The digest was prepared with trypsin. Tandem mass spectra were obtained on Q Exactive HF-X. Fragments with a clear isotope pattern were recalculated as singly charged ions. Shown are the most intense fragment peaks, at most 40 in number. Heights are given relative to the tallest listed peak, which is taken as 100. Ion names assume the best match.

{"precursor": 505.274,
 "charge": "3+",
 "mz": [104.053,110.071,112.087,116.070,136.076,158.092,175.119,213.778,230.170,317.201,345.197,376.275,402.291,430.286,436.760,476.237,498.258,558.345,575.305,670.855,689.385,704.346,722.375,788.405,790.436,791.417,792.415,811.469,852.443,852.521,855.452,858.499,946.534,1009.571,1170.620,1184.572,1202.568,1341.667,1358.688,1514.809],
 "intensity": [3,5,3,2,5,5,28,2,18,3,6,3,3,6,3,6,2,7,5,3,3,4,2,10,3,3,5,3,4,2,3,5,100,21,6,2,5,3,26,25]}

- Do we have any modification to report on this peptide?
  Yes, modified as follows: a TMT 6/10/11-plex tag on the N-terminus and a TMT 6/10/11-plex tag on K6.

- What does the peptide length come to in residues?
  Number of residues: 8.

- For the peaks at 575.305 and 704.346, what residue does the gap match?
  It works out to 129.041, which fits glutamate (E) (residue mass 129.043).

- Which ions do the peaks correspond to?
  104.053: immonium M
112.087: immonium R-NH3
136.076: immonium Y
158.092: y1-NH3
175.119: y1
230.170: cleaved tag
317.201: a1
345.197: b1
476.237: b2
575.305: b3
704.346: b4

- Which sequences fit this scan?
  [TMT6plex]-DMVEYK[TMT6plex]DR (near certain)